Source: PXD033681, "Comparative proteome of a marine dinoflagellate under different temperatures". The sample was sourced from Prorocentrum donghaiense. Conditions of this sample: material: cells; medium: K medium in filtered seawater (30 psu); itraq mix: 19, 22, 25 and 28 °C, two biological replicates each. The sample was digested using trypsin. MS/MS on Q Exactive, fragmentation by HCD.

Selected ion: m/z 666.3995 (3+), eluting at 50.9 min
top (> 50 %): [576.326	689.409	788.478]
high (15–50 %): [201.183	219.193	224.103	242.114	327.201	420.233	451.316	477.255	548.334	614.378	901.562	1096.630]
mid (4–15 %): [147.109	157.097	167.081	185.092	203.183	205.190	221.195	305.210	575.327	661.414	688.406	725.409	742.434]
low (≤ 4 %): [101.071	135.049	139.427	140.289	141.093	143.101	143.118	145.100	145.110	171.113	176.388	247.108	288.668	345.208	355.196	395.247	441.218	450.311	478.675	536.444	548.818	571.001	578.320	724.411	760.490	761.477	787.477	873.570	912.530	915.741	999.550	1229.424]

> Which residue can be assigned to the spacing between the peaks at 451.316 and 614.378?
Between the peaks lies a gap of 163.062, matching tyrosine (Y), for which the residue mass is 163.063.

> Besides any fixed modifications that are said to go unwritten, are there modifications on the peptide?
Yes. Modification(s): an iTRAQ 8-plex tag on the N-terminus and an iTRAQ 8-plex tag on K13.

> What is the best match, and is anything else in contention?
(+304.21)-EGVVVLPSGLQYK(+304.21) [very high]

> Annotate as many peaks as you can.
101.071	imm Q
143.118	internal GL-CO
157.097	internal GV
167.081	internal PS-H2O
171.113	internal GL
185.092	internal PS
224.103	internal PSG-H2O
242.114	internal PSG
305.210	tag ion
355.196	internal LPSG
451.316	y_1
548.818	y_7²⁺
614.378	y_2
661.414	a_4
689.409	b_4
725.409	y_3-NH3
742.434	y_3
788.478	b_5
873.570	a_6
901.562	b_6
912.530	y_5
1096.630	y_7